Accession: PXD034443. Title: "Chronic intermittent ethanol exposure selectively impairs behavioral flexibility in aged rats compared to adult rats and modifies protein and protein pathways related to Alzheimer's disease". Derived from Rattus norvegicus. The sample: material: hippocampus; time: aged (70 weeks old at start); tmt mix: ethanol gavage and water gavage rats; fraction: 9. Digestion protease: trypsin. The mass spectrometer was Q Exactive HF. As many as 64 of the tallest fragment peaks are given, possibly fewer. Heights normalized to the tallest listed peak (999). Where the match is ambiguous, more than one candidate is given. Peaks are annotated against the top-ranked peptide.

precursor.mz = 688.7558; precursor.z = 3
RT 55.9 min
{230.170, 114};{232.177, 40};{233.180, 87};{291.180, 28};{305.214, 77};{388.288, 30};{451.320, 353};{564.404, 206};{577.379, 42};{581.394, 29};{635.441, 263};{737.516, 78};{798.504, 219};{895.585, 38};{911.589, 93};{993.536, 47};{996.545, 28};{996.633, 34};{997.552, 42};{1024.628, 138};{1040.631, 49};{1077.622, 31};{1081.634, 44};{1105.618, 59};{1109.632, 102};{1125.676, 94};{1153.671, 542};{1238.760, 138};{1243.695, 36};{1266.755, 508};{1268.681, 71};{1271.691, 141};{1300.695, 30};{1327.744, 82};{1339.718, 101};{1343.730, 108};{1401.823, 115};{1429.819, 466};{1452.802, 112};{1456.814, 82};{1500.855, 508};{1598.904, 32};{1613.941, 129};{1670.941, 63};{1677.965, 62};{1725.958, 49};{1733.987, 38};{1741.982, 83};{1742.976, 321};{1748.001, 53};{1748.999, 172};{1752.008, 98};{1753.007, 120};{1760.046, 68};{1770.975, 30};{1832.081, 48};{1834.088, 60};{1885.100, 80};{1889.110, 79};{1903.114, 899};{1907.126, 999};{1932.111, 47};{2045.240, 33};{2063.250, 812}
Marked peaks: 451.32: y1 +K[TMTpro]; 564.40: y2 +I; 635.44: y3 +A; 798.50: y4 +Y; 911.59: y5 +L; 1040.63: y6 +E; 1327.74: y9 +GTE; 737.52: b1 +[TMTpro]-K[TMTpro]; 895.59: b3 +GT; 1024.63: b4 +E; 1153.67: b5 +E; 1266.76: b6 +L; 1429.82: b7 +Y; 1500.86: b8 +A; 1613.94: b9 +I; 996.63: a4; 1125.68: a5; 1238.76: a6; 1401.82: a7; 305.21: cleaved tag
Peptide call: [TMTpro]-K[TMTpro]GTEELYAIK[TMTpro]
How sure: near certain, 99%
PTMs: a TMTpro tag on the N-terminus, a TMTpro tag on K1 and a TMTpro tag on K10
Theoretical neutral mass: 2063.2448 Da
Error: +0.4 ppm
Intensity explained: 42%
Cleavages seen: 8 of 9
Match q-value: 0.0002
Observed mass: 2063.246 Da